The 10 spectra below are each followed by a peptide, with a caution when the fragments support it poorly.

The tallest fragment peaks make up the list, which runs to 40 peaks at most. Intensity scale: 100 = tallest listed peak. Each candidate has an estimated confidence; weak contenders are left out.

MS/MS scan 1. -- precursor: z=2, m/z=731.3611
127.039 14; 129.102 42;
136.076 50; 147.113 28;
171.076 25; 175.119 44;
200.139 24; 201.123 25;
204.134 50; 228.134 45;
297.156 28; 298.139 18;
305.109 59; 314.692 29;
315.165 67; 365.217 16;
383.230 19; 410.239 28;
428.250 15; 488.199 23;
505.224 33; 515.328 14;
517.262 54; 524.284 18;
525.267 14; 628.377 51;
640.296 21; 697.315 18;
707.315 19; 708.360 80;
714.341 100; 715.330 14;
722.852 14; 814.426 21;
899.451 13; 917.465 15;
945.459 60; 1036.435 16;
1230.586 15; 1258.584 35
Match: IS[+27.9949]NRPAFMPSEGK, 20%; alternatively [+27.9949]-ISNRPAFMPSEGK, 10%; alternatively [+27.9949]-LSNRPAFMPSEGK, 10%
Peak labels under the best match:
ion	m/z
y1-18	129.102
y1	147.113
a2	201.123
y2	204.134
a3	315.165
y5	517.262
prec-17^2	722.852
b7	814.426
a8	917.465
b8	945.459
a11	1230.586
b11	1258.584

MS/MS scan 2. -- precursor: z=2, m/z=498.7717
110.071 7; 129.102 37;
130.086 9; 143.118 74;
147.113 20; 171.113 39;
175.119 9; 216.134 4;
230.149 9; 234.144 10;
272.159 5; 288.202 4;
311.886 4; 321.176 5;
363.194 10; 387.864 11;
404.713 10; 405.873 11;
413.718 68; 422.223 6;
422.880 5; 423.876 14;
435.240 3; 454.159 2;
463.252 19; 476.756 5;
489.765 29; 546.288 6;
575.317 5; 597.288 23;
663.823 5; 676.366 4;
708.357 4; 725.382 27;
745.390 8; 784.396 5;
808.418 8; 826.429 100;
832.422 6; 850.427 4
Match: AVTKYTS[+27.9949]AK, 60%; alternatively AVTKYT[+27.9949]SAK, 25%
Peak labels under the best match:
ion	m/z
y1-18	129.102
y1-17	130.086
a2	143.118
y1	147.113
b2	171.113
internal-TK	230.149
b3	272.159
y6^2	363.194
y7-18^2	404.713
y7^2	413.718
y8^2	463.252
prec-18^2	489.765
b5-17	546.288
y5	597.288
y6-17	708.357
y6	725.382
y7-18	808.418
y7	826.429
b8-18	832.422
b8	850.427

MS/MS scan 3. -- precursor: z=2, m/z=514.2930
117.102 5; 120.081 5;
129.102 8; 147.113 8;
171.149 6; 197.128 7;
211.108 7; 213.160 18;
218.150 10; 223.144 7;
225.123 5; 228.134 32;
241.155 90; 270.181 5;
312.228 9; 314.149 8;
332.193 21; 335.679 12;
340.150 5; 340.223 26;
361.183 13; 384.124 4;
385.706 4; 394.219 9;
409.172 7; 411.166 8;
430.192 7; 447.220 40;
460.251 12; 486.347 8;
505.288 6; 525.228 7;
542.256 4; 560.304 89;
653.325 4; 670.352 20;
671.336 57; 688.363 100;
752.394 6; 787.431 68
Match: [+27.9949]-LVVQIDNAK, 85%
Formula: C45H78N12O15
Error: +0.5 ppm
Bond coverage: 7 of 8
Residues whose order the peaks leave open: L1-V2
Peak labels:
ion	m/z
y1-18	129.102
y1	147.113
a2	213.160
y2	218.150
b2-18	223.144
internal-VQ	228.134
b2	241.155
a3	312.228
y3	332.193
y6-18^2	335.679
b3	340.223
y7-17^2	385.706
y7^2	394.219
y4-17	430.192
y4	447.220
prec-18^2	505.288
y5	560.304
y6-18	670.352
y6-17	671.336
y6	688.363
y7	787.431

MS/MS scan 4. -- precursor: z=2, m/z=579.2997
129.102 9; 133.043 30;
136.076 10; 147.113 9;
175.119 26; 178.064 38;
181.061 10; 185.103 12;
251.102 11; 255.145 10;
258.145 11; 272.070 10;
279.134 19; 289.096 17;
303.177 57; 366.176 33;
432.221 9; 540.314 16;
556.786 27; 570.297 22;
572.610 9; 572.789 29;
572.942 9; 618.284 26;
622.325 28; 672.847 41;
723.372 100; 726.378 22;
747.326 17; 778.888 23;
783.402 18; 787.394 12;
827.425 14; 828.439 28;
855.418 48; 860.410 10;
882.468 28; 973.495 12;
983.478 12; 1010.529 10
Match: [+27.9949]-RLLEGEEQR, 85%
Formula: C47H80N16O18
Error: +1.0 ppm
Bond coverage: 7 of 8
Residues whose order the peaks leave open: G5-E6
Peak labels:
ion	m/z
y1	175.119
b1	185.103
y2	303.177
y3	432.221
b4	540.314
prec-18^2	570.297
y5	618.284
b6	726.378
y6	747.326
a7	827.425
b7	855.418
y7	860.410
y8	973.495
b8	983.478

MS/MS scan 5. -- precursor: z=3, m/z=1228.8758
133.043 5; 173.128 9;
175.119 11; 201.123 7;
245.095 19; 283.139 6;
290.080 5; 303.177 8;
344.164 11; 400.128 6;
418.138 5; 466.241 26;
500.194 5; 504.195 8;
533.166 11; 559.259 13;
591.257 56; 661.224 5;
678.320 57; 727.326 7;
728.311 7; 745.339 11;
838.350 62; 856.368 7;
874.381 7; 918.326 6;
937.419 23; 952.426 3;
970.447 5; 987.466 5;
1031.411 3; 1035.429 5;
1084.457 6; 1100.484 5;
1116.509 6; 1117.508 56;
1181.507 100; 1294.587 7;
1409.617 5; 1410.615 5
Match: SLEETNAELESRIQEQ[+0.9840]C[+57.0215]EQDIPM[+15.9949]VC[+57.0215]PDYQR, 30%; alternatively SLEETNAELESRIQ[+0.9840]EQC[+57.0215]EQDIPM[+15.9949]VC[+57.0215]PDYQR, 30%; alternatively SLEETNAELESRIQEQC[+57.0215]EQ[+0.9840]DIPM[+15.9949]VC[+57.0215]PDYQR, 25%
Peak labels under the best match:
ion	m/z
C(cam) immonium	133.043
a2	173.128
y1	175.119
b2	201.123
internal-PM[+15.9949]	245.095
internal-Q[+0.9840]C[+57.0215]	290.080
y2	303.177
internal-PM[+15.9949]V	344.164
internal-C[+57.0215]EQ-18	400.128
internal-C[+57.0215]EQ	418.138
y3	466.241
internal-PM[+15.9949]VC[+57.0215]	504.195
internal-C[+57.0215]EQD	533.166
y9-64^2	559.259
y9^2	591.257
y5	678.320
b7-18	727.326
b7-17	728.311
b7	745.339
y6	838.350
b8-18	856.368
b8	874.381
y7	937.419
b9	987.466
y8	1084.457
b10	1116.509
y9-64	1117.508
y9	1181.507
y10	1294.587
y11	1409.617
y11 M+1	1410.615

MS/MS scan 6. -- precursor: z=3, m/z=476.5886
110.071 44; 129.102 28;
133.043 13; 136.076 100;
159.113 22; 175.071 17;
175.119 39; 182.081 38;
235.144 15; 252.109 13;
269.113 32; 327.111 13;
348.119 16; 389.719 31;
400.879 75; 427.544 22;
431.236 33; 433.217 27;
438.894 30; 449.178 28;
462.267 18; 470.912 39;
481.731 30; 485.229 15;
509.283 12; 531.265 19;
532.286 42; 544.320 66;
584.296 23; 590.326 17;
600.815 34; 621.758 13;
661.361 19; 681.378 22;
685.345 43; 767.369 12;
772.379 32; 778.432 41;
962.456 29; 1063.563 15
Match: INHGS[+27.9949]LPHLQQR, 85%
Formula: C61H98N22O18
Error: +0.7 ppm
Bond coverage: 8 of 11
Residues whose order the peaks leave open: G4-L6
Peak labels:
ion	m/z
H immonium	110.071
y1	175.119
y6^2	389.719
y10^3	400.879
y3	431.236
y11^3	438.894
prec-17^3	470.912
y9^2	532.286
y4	544.320
y10^2	600.815
y5	681.378
y6	778.432
y9	1063.563

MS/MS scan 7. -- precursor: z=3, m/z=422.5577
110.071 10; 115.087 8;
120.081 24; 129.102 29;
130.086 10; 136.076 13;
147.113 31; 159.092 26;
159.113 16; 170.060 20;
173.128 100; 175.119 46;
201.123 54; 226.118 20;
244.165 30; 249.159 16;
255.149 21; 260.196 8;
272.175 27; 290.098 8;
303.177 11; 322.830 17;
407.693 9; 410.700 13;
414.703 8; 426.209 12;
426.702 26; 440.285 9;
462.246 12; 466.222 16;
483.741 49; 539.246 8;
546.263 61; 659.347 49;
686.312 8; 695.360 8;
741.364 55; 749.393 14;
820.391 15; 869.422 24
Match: SIVPQGGSHS[+27.9949]LR, 20%; alternatively SIVPQGGS[+27.9949]HSLR, 20%
Peak labels under the best match:
ion	m/z
H immonium	110.071
a2	173.128
y1	175.119
b2	201.123
internal-PQ	226.118
y9^3	322.830
y8-18^2	426.209
y8-17^2	426.702
y9^2	483.741
y7	741.364
y8	869.422

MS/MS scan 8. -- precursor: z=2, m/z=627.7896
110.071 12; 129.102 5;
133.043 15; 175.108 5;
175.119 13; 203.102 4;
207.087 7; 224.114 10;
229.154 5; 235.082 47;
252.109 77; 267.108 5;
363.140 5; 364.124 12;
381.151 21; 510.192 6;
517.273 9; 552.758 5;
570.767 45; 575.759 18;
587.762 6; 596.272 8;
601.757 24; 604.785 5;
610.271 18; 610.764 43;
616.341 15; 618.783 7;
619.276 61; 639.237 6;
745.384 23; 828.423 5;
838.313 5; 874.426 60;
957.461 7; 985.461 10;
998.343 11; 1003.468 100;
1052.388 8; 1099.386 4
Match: NHEEEVNS[+27.9949]LR, 85%
Formula: C50H79N17O21
Error: +0.8 ppm
Bond coverage: 7 of 9
Residues whose order the peaks leave open: N7-L9
Peak labels:
ion	m/z
H immonium	110.071
y1	175.119
a2	224.114
b2-17	235.082
b2	252.109
internal-HE	267.108
b3-18	363.140
b3-17	364.124
b3	381.151
b4	510.192
y4	517.273
y9^2	570.767
y5	616.341
prec-18^2	618.783
prec-17^2	619.276
b5	639.237
y6	745.384
y7	874.426
y8-18	985.461
y8	1003.468

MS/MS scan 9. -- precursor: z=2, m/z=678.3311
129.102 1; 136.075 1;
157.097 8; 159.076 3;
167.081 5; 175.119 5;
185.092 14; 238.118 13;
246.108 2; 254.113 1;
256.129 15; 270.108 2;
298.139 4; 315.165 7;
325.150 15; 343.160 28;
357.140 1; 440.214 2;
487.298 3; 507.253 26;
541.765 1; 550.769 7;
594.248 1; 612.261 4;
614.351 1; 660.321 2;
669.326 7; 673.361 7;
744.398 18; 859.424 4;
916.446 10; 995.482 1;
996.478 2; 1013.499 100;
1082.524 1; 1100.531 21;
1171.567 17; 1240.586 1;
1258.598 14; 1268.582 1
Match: PSASPGDAGEQAIR, 99%
Formula: C55H90N18O22
Error: -0.0 ppm
Bond coverage: 10 of 13
Cleavage: one end was not made by the enzyme
Residues whose order the peaks leave open: G9-E10, Q11-I13
Peak labels:
ion	m/z
a2	157.097
internal-SA	159.076
b2-18	167.081
y1	175.119
b2	185.092
b3-18	238.118
internal-SAS	246.108
b3	256.129
internal-PGD	270.108
a4	315.165
b4-18	325.150
b4	343.160
internal-SPGD	357.140
b5	440.214
y4	487.298
y10^2	507.253
y11-18^2	541.765
y11^2	550.769
b7-18	594.248
b7	612.261
prec-18^2	669.326
y6	673.361
y7	744.398
y8	859.424
y9	916.446
y10-18	995.482
y10-17	996.478
y10	1013.499
y11-18	1082.524
y11	1100.531
y12	1171.567
y13-18	1240.586
y13	1258.598

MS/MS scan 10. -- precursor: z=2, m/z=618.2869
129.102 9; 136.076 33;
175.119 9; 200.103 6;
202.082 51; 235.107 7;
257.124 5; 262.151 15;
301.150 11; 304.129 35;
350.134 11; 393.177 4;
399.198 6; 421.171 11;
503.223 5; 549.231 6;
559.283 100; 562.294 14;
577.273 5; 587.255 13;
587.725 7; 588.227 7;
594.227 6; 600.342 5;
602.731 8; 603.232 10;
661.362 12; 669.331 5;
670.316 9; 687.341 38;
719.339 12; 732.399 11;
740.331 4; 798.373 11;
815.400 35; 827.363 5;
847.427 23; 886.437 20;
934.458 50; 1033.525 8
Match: [+27.9949]-ASYAQQPAESR, 50%; alternatively AS[+27.9949]YAQQPAESR, 40%
Peak labels under the best match:
ion	m/z
Y immonium	136.076
y1	175.119
internal-AQ	200.103
internal-YA	235.107
internal-QQ	257.124
y2	262.151
b3	350.134
a4	393.177
y7-18^2	399.198
b4	421.171
b5	549.231
y5	559.283
y6-18	669.331
y6-17	670.316
y6	687.341
y7-17	798.373
y7	815.400
b8-18	827.363
y8	886.437

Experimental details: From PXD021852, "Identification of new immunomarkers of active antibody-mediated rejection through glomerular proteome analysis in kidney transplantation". The biological source of the sample is Homo sapiens. Protein cleavage by trypsin. Mass spectrometer used: Orbitrap Fusion Lumos.